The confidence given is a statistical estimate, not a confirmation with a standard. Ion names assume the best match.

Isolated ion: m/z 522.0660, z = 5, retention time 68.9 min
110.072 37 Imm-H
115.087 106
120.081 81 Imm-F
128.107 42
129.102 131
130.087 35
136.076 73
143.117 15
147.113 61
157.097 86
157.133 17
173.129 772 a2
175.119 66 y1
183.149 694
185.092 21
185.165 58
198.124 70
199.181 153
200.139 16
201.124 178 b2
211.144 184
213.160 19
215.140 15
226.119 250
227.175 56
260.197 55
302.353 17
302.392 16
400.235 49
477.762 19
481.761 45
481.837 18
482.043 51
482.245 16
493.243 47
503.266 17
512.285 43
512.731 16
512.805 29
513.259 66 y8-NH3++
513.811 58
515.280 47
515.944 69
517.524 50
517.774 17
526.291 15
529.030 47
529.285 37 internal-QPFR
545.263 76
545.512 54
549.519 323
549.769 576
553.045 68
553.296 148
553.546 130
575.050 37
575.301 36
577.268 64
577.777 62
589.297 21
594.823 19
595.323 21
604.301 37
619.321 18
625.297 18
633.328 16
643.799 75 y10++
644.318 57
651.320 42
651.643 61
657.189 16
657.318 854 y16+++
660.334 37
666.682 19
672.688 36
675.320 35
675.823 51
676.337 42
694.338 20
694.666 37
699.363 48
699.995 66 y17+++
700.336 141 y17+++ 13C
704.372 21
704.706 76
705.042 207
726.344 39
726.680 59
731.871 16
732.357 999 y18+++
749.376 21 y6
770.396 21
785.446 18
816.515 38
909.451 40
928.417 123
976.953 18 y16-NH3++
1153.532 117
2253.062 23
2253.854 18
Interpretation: SIPIPQPFRPADEDHRNQFGQR at M+1, good, 90%
PTMs: none
Monoisotopic mass: 2604.2946 Da
Bonds covered: 7 of 21
From protein: Serine/threonine-protein kinase B-raf (BRAF, P15056)
Location: 339-360
Protein's organism: Homo sapiens
Observed mass: 2605.294 Da (M+1 peak)
Residues the ladder does not order: S1-I2, P3-I4, P7-D12, E13-R16, N17-Q21

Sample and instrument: Source species: Homo sapiens. Sample details: material: cultured breast cancer cells. The proteins had been digested by trypsin. The spectra were recorded with HCD fragmentation.